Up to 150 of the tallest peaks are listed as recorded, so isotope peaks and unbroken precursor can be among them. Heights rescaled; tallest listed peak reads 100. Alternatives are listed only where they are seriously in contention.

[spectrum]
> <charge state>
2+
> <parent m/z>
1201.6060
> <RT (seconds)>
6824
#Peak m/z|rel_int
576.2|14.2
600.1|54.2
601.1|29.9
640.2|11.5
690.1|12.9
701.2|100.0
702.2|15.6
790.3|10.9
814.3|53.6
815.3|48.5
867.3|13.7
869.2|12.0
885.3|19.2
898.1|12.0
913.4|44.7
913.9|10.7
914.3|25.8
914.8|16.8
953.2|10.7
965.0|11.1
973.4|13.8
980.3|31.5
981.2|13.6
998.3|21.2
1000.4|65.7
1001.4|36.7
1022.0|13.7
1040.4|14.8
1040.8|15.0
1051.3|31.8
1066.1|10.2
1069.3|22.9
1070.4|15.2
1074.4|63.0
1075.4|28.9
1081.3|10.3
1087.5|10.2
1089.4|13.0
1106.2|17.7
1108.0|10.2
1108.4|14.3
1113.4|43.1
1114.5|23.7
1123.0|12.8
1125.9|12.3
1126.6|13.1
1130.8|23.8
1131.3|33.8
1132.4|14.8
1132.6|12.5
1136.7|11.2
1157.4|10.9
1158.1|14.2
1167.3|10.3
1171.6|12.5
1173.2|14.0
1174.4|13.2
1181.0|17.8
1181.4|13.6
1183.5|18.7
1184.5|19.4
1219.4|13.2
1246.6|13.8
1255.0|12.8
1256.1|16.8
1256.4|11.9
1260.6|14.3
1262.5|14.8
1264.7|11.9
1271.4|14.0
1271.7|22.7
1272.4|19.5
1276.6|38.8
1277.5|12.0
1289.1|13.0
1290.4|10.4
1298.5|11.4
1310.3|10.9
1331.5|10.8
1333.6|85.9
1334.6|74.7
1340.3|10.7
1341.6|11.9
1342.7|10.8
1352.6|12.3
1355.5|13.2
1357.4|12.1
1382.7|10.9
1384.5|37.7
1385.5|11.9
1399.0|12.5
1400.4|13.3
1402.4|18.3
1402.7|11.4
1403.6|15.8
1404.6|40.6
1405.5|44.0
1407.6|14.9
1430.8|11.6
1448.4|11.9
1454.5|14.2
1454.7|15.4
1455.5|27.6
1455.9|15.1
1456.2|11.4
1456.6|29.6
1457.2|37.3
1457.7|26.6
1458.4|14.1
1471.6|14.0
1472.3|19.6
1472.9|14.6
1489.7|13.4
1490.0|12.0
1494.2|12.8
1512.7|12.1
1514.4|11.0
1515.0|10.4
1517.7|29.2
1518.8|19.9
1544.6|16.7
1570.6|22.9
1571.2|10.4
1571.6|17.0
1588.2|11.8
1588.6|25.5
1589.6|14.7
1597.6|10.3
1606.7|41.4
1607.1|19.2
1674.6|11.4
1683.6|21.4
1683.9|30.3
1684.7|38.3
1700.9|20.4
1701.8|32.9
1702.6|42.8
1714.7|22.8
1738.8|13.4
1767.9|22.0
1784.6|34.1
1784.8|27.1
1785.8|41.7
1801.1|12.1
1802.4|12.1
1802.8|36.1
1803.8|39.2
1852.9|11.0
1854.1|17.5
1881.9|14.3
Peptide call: TVDFSDGYLAGYLSVLTPDAGIK
Match probability: 90%
Competing matches: none close
PTMs: none
Explained intensity: 40%
Cleavages seen: 11 of 22
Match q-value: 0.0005
Stretches of unproven order: T1-S5, D6-Y8, P18-K23
Peak labels: 600.1 = y6, 701.2 = y7, 702.2 = y7 iso1, 814.3 = y8, 867.3 = b8-H2O, 885.3 = b8, 913.4 = y9, 980.3 = b9-H2O, 981.2 = b9-H2O iso1, 998.3 = b9, 1000.4 = y10, 1001.4 = y10 iso1, 1051.3 = b10-H2O, 1069.3 = b10, 1070.4 = b10 iso1, 1108.4 = b11-H2O, 1113.4 = y11, 1114.5 = y11 iso1, 1276.6 = y12, 1277.5 = y12 iso1, 1333.6 = y13, 1334.6 = y13 iso1, 1384.5 = b13-H2O, 1385.5 = b13-H2O iso1, 1402.4 = b13, 1404.6 = y14, 1405.5 = y14 iso1, 1517.7 = y15, 1518.8 = y15 iso1, 1570.6 = b15-H2O, 1588.6 = b15, 1589.6 = b15 iso1, 1701.8 = b16, 1702.6 = b16 iso1, 1802.8 = b17, 1803.8 = b17 iso1, 1852.9 = y18

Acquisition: organism=Rhizobium cf. leguminosarum. Conditions of this sample: material: whole cell lysate; treatment: sulfoquinovose. For digestion, trypsin was used. Instrument used: LTQ Orbitrap Elite. Fragmentation used: CID. Low-resolution MS/MS; allow 0.5 m/z on fragment masses.